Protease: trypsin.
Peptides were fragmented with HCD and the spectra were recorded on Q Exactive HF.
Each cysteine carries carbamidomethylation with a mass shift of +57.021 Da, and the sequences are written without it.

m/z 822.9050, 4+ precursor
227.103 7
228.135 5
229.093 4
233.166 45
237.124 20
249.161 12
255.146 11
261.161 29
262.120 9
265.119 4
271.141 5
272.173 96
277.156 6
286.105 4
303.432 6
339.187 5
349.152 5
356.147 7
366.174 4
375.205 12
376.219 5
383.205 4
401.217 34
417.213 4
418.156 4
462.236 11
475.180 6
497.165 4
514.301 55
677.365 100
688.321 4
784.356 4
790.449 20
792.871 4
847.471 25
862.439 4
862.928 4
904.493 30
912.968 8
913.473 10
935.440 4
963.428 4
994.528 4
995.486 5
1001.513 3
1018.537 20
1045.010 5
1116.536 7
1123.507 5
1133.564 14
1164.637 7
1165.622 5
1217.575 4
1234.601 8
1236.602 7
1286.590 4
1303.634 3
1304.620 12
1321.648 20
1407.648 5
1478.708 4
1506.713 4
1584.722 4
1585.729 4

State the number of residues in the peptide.
Peptide length = 29 residues.

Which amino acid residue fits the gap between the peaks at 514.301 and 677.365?
Taking the difference yields 163.064, in agreement with tyrosine (Y), residue mass 163.063.

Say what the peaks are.
227.103	internal PE
228.135	internal NI
229.093	internal NGG
233.166	a2
249.161	internal LY-CO
255.146	y2-NH3
261.161	b2
262.120	internal FN
271.141	internal NGV
272.173	y2
277.156	internal LY
339.187	y5^2+
349.152	internal FNS
356.147	internal PEE
375.205	b3
383.205	y3-H2O
401.217	y3
418.156	internal STDN
462.236	b4
514.301	y4
677.365	y5
784.356	b13-NH3^2+
790.449	y6
792.871	b13^2+
847.471	y7
904.493	y8
1001.513	y9-NH3
1018.537	y9
1116.536	y10-NH3
1133.564	y10
1217.575	y11-NH3
1234.601	y11
1303.634	y12-H2O
1304.620	y12-NH3
1321.648	y12

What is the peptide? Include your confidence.
IFNSPEEYKFNTNINGVSTDNGGLYIEPR (firm, 99%)